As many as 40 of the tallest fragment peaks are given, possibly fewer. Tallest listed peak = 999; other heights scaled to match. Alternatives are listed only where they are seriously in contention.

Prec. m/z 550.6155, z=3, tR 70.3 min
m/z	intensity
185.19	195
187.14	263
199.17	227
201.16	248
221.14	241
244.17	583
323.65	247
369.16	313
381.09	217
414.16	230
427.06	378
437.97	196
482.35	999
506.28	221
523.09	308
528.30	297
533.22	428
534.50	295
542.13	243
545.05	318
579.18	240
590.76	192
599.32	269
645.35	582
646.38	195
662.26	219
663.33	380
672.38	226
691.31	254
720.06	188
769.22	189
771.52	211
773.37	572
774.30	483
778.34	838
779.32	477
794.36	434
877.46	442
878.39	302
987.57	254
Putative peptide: RPDIYQVSYFSFK (99%)
Monoisotopic mass: 1648.8249 Da
Mass error: -0.2 ppm
Intensity explained: 43%
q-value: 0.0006
Protein: AP2-associated protein kinase 1 (Aak1, Q3UHJ0)
Location: 301-313
Measured neutral mass: 1648.825 Da
Residues the ladder does not order: R1-D3, F10-K13
Peak annotations: 528.30 (y4), 691.31 (y5), 778.34 (y6), 877.46 (y7), 369.16 (b3), 185.19 (b3++), 482.35 (b4), 645.35 (b5), 323.65 (b5++), 773.37 (b6), 646.38 (b5 13C), 779.32 (y6 13C), 878.39 (y7 13C)

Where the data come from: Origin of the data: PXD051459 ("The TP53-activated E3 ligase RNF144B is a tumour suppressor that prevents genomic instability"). Material from Mus musculus was analysed. The study asks which proteins the TP53 target E3 ubiquitin ligase RNF144B controls during suppression of transformation. Oncogene-expressing (E1A and HRas G12V) mouse embryonic fibroblasts carrying a control shRNA against Renilla luciferase or an shRNA against Rnf144b were compared by label-free steady-state proteomics in three biological replicates each. Recorded for this sample: material: oncogene-expressing (E1A, HRas G12V) mouse embryonic fibroblasts; genotype: Rnf144b knockdown (shRNA); medium: DMEM with 10% FBS. Peptides were generated by digestion with trypsin. MS2 spectra: HCD, acquired on Orbitrap Eclipse. Fragment tolerance: 0.5 m/z.